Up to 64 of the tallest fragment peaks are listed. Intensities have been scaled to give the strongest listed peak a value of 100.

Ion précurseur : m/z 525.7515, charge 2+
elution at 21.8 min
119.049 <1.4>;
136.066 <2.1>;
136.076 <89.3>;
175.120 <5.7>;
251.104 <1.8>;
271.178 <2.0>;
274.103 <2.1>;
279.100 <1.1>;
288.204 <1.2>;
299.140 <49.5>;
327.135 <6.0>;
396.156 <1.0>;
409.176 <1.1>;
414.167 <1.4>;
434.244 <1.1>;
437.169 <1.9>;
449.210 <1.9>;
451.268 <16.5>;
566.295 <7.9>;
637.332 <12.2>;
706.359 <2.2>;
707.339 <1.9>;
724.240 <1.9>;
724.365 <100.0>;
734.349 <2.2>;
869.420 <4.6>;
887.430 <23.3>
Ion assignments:
136.076 → imm(Y)
175.120 → y1
251.104 → YS internal
271.178 → y2-NH3
274.103 → SAD internal
279.100 → DY internal
288.204 → y2
299.140 → a2
327.135 → b2
396.156 → b3-H2O
414.167 → b3
434.244 → y3-NH3
437.169 → YSAD internal
451.268 → y3
566.295 → y4
637.332 → y5
706.359 → y6-H2O
707.339 → y6-NH3
724.365 → y6
869.420 → y7-H2O
887.430 → y7
Peptide matches:
1) YYSADYLR (prob. 0.99)
Mods: none
Chemical formula: C49H67N11O15
Monoisotopic mass: 1049.4818 Da
Mass error: +6.3 ppm
Intensity explained: 97%
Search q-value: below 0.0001
Protein match: Sulfite reductase, dissimilatory-type subunit alpha (dsvA, P45574)
Taxon: Nitratidesulfovibrio vulgaris
Precursor neutral mass: 1049.488 Da

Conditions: The study's record names Nitratidesulfovibrio vulgaris str. Hildenborough and Methanococcus maripaludis S2. The sample: material: whole cells; medium: CCMA medium, anaerobic, 37 °C; time: stationary phase. Proteolytic enzyme: trypsin. MS2 spectra: HCD, acquired on Orbitrap Exploris 480.